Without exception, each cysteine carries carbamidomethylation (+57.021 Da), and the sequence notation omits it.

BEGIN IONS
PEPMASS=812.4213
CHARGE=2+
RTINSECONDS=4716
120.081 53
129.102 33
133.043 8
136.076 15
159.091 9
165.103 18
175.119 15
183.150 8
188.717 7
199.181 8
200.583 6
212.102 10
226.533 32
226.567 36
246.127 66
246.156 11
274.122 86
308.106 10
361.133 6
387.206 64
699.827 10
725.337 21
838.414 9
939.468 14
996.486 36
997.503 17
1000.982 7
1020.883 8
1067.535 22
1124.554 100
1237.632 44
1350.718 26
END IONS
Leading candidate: CLLLGAGTLGCYVAR (almost certain)
Explained intensity: 66%
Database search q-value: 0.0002
Measured neutral mass: 1622.828 Da
Order not fixed by the main ion series: C1-L2, G10-V13
Explained peaks:
a1+	133.043
imm Y	136.076
y1+	175.119
a2+	246.127
y2+	246.156
b2+	274.122
b3+	387.206
y6+	725.337
y7+	838.414
y8+	939.468
y9+	996.486
y10+	1067.535
y11+	1124.554
y12+	1237.632
y13+	1350.718

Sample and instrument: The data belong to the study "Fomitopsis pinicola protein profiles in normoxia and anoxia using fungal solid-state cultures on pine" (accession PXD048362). Origin (species): Fomitopsis pinicola. The peptides come from proteins digested with trypsin. Instrument: Orbitrap Exploris 480.